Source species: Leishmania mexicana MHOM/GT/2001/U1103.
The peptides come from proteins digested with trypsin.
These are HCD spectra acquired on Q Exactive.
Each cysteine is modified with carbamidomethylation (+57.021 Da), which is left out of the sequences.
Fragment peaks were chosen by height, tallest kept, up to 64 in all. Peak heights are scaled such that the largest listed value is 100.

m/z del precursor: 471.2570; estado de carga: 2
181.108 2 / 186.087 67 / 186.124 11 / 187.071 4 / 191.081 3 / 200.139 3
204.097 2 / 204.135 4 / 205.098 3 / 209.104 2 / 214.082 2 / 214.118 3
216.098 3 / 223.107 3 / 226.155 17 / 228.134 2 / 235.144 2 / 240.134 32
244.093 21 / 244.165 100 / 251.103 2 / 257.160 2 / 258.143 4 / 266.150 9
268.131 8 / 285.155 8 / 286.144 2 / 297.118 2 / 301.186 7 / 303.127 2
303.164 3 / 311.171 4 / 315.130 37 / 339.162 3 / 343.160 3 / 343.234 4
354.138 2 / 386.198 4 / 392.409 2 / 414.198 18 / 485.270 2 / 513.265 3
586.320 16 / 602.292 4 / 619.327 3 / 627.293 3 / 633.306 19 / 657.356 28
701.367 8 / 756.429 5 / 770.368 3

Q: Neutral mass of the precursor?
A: The expression (m/z − 1.00728) × 2 evaluates to 940.499 Da.

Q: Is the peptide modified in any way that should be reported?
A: No, none.

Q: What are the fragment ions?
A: b2 (186.087); int(NV-CO) (186.124); int(AD) (187.071); int(QV-CO) (200.139); int(NV) (214.118); int(DQ-CO) (216.098); y2-H2O (226.155); int(QV) (228.134); int(DQ) (244.093); y2 (244.165); a3 (257.160); b3-NH3 (268.131); b3 (285.155); int(ADQ) (315.130); b4-NH3 (339.162); int(DQV) (343.160); y3 (343.234); int(VADQ) (414.198); y5 (586.320); y6 (657.356); y7 (756.429)

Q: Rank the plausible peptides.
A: ANVADQVPK, probability 99%

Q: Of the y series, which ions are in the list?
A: y2, y3, y5, y6 and y7.

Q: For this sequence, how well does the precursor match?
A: Against the calculated m/z of 471.2562, the error is +1.8 ppm.

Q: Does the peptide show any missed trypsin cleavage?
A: The peptide contains none.